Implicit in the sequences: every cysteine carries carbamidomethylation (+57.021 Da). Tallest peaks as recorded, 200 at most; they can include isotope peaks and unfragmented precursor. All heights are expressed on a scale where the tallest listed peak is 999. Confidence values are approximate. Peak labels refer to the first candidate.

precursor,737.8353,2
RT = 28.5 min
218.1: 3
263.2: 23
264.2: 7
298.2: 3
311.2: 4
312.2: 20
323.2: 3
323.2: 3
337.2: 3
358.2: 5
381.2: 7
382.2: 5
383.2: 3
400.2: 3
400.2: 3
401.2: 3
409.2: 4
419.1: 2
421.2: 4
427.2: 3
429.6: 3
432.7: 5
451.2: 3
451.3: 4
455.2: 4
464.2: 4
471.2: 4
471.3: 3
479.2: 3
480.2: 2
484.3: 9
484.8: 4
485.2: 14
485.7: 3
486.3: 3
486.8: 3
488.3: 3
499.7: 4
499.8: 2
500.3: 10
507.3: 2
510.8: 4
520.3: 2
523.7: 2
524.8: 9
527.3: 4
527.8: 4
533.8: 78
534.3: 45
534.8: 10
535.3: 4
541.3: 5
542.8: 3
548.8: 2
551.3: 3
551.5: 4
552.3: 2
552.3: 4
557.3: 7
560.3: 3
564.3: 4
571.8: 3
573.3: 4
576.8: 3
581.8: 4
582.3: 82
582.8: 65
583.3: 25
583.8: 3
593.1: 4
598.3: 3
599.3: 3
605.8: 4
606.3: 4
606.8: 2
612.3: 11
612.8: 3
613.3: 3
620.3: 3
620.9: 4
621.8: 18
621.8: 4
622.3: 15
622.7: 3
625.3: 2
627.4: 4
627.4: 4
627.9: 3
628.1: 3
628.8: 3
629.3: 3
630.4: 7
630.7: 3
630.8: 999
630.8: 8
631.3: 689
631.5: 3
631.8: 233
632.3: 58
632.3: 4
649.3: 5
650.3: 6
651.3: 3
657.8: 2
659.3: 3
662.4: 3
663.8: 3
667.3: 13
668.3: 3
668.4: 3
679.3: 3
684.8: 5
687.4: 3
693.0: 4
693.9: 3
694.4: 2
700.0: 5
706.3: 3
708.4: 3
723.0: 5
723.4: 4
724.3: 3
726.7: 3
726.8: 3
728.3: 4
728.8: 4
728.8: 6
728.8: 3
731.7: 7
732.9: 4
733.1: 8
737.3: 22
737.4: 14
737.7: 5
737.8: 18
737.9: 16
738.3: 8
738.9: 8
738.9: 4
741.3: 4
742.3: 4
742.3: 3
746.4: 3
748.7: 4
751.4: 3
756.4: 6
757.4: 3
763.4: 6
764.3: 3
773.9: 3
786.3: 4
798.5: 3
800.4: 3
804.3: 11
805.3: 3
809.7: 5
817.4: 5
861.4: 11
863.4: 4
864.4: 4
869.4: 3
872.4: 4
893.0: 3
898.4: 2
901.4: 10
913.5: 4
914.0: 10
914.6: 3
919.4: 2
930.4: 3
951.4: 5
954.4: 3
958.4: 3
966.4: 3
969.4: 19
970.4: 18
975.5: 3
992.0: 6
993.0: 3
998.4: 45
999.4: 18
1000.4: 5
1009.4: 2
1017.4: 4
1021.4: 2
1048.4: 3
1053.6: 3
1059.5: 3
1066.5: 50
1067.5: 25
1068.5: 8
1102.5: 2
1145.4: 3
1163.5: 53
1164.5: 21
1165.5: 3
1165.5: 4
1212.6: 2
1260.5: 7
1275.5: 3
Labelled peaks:
| m/z | ion |
|---|---|
| 263.2 | y2 |
| 1066.5 | y9 |
| 533.8 | y9++ |
| 1163.5 | y10 |
| 582.3 | y10++ |
| 630.8 | y11++ |
| 312.2 | b3 |
| 1067.5 | y9 isotope |
| 1164.5 | y10 isotope |
Assignment: DVPPPPMEPDHPF
Confidence in the match: secure, 99%
Mods: none | Calculated monoisotopic mass: 1473.6599 Da | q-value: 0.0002

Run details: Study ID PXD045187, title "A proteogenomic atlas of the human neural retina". Sample: Homo sapiens. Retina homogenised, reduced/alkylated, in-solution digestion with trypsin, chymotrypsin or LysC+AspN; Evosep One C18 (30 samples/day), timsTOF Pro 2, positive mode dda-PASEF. Proteins were subjected to digestion with chymotrypsin. Analysis was carried out on timsTOF Pro 2. Low-resolution MS/MS; allow 0.5 m/z on fragment masses.